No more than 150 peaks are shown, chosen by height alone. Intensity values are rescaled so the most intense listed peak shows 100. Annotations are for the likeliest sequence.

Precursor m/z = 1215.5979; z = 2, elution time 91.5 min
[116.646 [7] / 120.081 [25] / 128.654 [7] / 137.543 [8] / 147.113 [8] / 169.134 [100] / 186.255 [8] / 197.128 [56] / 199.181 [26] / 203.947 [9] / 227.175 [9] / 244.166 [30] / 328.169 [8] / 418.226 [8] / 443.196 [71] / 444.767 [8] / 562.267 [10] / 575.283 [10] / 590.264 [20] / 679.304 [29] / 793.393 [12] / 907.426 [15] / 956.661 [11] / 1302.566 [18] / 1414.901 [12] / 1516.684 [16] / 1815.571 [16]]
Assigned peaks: y1 +K at 147.113 | y2 +P at 244.166 | y4 +SS at 418.226 | y6 +C[Carbamidomethyl]T at 679.304 | y8 +DL at 907.426 | y11 +MTY at 1302.566 | b2 +LL at 227.175 | a2 at 199.181 | internal-PVM at 328.169 | internal-PVMD at 443.196 | internal-PVMDF at 590.264 | immonium F at 120.081
Top hit: LLPVMDFVNVMTYDLC[Carbamidomethyl]TSSPK (fairly high, 90%)
PTMs: carbamidomethylation on C16
Bond coverage: 7 of 20
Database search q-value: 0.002
Precursor neutral mass: 2429.181 Da

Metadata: Sample details: material: cell pellet. The sample was digested using trypsin. MS instrument: Q Exactive.